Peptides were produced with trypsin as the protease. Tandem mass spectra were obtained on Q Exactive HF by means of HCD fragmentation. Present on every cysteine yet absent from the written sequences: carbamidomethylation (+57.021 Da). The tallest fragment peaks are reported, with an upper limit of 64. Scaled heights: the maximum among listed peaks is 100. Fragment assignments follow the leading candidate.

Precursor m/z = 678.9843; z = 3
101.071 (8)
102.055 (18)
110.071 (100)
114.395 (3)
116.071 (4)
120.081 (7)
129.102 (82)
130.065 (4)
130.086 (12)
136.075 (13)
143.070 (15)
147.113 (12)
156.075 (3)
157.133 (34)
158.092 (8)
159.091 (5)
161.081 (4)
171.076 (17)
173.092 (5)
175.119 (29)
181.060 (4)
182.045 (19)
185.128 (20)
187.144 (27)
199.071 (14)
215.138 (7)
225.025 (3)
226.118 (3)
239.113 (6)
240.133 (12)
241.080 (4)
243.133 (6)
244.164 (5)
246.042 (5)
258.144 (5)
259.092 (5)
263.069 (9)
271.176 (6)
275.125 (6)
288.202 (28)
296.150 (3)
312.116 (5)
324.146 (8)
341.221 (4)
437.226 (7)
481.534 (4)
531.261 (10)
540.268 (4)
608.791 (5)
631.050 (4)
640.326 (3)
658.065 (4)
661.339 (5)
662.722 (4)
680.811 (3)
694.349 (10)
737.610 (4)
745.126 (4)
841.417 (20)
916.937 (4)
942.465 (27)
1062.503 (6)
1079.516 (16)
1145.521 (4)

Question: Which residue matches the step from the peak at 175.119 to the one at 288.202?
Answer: gap=113.083; residue=leucine or isoleucine (L/I); residue mass=113.084

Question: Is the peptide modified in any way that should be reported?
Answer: Yes. Modification entry: oxidation on M2.

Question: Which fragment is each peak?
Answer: y1 at 175.12, y2 at 288.20, y5 at 694.35, y6 at 841.42, y7 at 942.47, y8 at 1079.52, y8^2 at 540.27, y9^2 at 608.79, b2 at 263.07, y1-NH3 at 158.09, y2-NH3 at 271.18, y8-NH3 at 1062.50, y8-H2O^2 at 531.26, b2-CH4SO at 199.07, internal EL-CO at 215.14, internal HT at 239.11, internal EK-H2O at 240.13, internal EL at 243.13, internal EK at 258.14, internal HH at 275.13, internal WH-CO at 296.15, internal WH at 324.15, internal IWH at 437.23, imm. E at 102.06, imm. H at 110.07, imm. F at 120.08, imm. Y at 136.08, imm. W at 159.09

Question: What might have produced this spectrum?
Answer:
- DM(+15.99)EKIWHHTFYNELR	0.99